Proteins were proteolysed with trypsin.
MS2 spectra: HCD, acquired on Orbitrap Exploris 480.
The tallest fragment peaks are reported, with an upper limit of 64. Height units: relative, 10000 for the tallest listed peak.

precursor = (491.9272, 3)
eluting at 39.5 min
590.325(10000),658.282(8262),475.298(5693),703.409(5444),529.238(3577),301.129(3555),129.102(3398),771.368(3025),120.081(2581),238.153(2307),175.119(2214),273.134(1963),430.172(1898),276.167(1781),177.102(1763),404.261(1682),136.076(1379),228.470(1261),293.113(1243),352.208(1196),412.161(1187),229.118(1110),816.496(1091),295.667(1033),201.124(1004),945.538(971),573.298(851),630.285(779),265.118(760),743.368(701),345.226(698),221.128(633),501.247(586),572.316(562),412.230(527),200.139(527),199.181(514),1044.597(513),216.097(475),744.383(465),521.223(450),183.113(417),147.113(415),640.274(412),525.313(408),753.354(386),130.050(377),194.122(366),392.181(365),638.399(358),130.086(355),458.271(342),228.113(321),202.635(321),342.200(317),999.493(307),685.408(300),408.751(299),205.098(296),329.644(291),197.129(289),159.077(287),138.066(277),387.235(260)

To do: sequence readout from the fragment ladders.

The precursor m/z of 491.9272 at charge 3+ translates to a neutral mass of 1472.760 Da.

y-ion series, C-terminus onward, starting at 19.018 (water plus a proton):
y1 175.119: +156.101 = R
y2 276.167: +101.048 = T
y3 404.261: +128.094 = K
y4 475.298: +71.037 = A
y5 590.325: +115.027 = D
y6 703.409: +113.084 = L/I
y7 816.496: +113.087 = L/I
y8 945.538: +129.042 = E
y9 1044.597: +99.059 = V
Spacing between the final y ion and MH+: 429.17 = a gap (residues unknown)

b series read N-terminus first; origin at a proton (1.007):
b2 301.129: +300.122 = a gap, perhaps H + Y, or N + W
b3 430.172: +129.043 = E
b4 529.238: +99.066 = V
b5 658.282: +129.044 = E
b6 771.368: +113.086 = L/I

Partial sequence: [300.122 Da]EVELLDAKTR. L stands for leucine or isoleucine, which have the same mass.

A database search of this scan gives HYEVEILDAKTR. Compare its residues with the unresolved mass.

HY accounts for the 300.122 gap (calc. 300.122).
The peptide's calculated mass is 1472.762 Da.

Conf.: confident
Marked peaks: 175.119 y1; 276.167 y2; 404.261 y3; 202.635 y3^2+; 475.298 y4; 238.153 y4^2+; 590.325 y5; 295.667 y5^2+; 703.409 y6; 352.208 y6^2+; 816.496 y7; 408.751 y7^2+; 945.538 y8; 1044.597 y9; 301.129 b2; 430.172 b3; 529.238 b4; 658.282 b5; 329.644 b5^2+; 771.368 b6; 387.235 y3-NH3; 194.122 y3-NH3^2+; 458.271 y4-NH3; 572.316 y5-H2O; 573.298 y5-NH3; 412.161 b3-H2O; 640.274 b5-H2O; 753.354 b6-H2O; 273.134 a2; 501.247 a4; 630.285 a5; 743.368 a6; 200.139 internal AK; 201.124 internal EV-CO; 229.118 internal EV; 265.118 internal YE-CO; 293.113 internal YE; 342.200 internal VEI; 392.181 internal YEV; 521.223 internal YEVE; 136.076 Y immonium